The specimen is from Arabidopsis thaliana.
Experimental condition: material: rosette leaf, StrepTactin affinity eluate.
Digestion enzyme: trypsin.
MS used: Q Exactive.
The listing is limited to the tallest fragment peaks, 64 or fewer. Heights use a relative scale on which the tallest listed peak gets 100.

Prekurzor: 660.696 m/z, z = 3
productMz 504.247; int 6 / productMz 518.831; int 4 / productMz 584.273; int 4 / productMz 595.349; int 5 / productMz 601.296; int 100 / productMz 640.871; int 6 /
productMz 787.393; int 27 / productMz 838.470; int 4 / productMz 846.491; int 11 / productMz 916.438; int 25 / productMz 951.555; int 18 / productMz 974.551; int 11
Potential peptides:
- [-17.0265]-QKIELKDIIESVPEAER	0.99
Monoisotopic mass: 1979.0575 Da
Explained intensity: 88%
Cleavages seen: 8 of 16
Neutral mass: 1979.066 Da
Order taken from the database: Q1-L5, K6-D7, E14-R17
What each peak is:
- 504.247: y4
- 601.296: y5
- 787.393: y7
- 916.438: y8
- 595.349: b5
- 838.470: b7
- 951.555: b8
- 640.871: b11²⁺
- 584.273: y5-NH3